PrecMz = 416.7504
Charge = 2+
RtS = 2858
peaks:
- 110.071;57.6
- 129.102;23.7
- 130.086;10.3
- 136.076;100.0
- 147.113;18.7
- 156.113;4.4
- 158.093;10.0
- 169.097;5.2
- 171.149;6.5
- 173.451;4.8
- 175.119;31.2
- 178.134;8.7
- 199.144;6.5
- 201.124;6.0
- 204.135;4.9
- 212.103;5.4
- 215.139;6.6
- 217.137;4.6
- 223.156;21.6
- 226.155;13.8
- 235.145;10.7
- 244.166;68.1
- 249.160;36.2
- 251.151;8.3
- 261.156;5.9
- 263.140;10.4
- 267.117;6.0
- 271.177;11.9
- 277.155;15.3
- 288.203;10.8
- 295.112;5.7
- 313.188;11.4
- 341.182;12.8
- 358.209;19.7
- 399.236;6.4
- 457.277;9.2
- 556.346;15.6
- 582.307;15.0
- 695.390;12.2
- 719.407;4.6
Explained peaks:
ion	m/z
y1 +K	147.113
y2 +P	244.166
y3 +N	358.209
y4 +V	457.277
y5 +V	556.346
y6 +Y	719.407
b2 +LY	277.155
y1-H2O	129.102
y1-NH3	130.086
y2-H2O	226.155
y3-NH3	341.182
a2	249.160
internal VV-CO	171.149
internal VV	199.144
internal NP	212.103
internal YV-CO	235.145
internal YV	263.140
internal VVN	313.188
immonium Y	136.076
Hits:
#1 LYVVNPK | 0.99
Mass error: +1.0 ppm; Intensity explained: 62%; Backbone bonds with an ion: 6 of 6; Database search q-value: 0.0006; Residues whose order the peaks leave open: none

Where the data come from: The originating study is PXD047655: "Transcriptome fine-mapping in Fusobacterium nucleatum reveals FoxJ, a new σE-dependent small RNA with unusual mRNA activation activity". The specimen is from Fusobacterium nucleatum subsp. nucleatum ATCC 23726. The digesting enzyme was trypsin. Acquisition: HCD on Orbitrap Fusion.